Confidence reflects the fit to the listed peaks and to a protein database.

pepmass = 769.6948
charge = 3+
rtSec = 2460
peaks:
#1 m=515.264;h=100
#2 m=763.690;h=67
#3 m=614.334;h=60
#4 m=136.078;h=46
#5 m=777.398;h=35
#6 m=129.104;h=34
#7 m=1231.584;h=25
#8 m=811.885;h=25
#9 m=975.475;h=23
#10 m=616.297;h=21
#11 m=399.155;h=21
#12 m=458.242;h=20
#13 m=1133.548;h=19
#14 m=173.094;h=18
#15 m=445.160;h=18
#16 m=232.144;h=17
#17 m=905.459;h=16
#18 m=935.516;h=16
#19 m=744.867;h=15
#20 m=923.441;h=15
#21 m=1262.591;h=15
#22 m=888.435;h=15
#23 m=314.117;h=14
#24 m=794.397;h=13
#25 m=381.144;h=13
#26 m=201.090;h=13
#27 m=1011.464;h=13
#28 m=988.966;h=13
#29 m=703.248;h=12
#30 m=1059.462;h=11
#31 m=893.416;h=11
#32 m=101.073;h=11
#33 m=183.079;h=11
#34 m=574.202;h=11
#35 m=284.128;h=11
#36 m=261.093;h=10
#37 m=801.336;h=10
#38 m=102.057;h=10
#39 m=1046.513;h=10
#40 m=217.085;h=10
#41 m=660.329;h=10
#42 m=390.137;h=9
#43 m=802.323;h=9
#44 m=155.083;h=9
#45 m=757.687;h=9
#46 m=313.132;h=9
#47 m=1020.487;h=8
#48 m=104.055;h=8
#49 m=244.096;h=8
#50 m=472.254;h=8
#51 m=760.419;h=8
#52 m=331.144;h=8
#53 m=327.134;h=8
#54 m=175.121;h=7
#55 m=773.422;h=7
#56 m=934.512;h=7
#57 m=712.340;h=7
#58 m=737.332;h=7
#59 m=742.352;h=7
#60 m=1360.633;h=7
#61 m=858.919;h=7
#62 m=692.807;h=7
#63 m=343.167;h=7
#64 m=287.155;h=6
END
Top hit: QW(+15.99)MEEVKEPNDQYVGPEGR
Certainty: 95%
Modifications: oxidation on W2 | Formula: C99H147N27O35S | Precursor mass error: +15.2 ppm | Bonds covered: 15 of 18 | Measured neutral mass: 2306.063 Da
Peaks accounted for: y5 = 515.264; p-H2O^3+ = 763.690; y6 = 614.334; imm Y = 136.078; y7 = 777.398; y11 = 1231.584; y11^2+ = 616.297; y4 = 458.242; b3-NH3 = 445.160; y2 = 232.144; y8 = 905.459; y13^2+ = 744.867; y16^2+ = 923.441; y8-NH3 = 888.435; b2-NH3 = 314.117; y14^2+ = 794.397; y17^2+ = 988.966; b5-NH3 = 703.248; b8-NH3 = 1059.462; a1 = 101.073; b4-NH3 = 574.202; int GPE = 284.128; int ME = 261.093; b6-H2O = 801.336; imm E = 102.057; int MEE = 390.137; b6-NH3 = 802.323; int GP = 155.083; b2-H2O = 313.132; y9 = 1020.487; imm M = 104.055; int DQ = 244.096; b2 = 331.144; int PND = 327.134; y1 = 175.121; y12 = 1360.633; y15^2+ = 858.919; b11-H2O^2+ = 692.807

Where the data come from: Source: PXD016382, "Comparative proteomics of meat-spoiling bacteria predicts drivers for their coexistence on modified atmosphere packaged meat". Digestion of the proteins employed trypsin. Instrument = Q Exactive HF-X; fragmentation = HCD.